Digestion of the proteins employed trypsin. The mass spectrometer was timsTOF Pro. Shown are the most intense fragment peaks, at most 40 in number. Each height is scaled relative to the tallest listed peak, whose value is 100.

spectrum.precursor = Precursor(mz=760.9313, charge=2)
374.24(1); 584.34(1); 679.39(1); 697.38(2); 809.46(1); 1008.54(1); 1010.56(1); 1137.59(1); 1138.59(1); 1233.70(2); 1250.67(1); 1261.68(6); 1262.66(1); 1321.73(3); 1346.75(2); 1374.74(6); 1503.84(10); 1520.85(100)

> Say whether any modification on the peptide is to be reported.
Nope.

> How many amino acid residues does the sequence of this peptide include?
14 residues.

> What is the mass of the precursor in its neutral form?
1519.848 Da; that is (m/z − 1.00728) times 2.

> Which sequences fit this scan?
KAALEAQNALHNIK
Estimated confidence: confident, 99%

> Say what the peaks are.
y3 at 374.24, b6 at 584.34, y7 at 809.46, y9 at 1008.54, b10 at 1010.56, y10 at 1137.59, y10 isotope at 1138.59, y11 at 1250.67, b12 at 1261.68, y12 at 1321.73, a13 at 1346.75, b13 at 1374.74, parent at 1520.85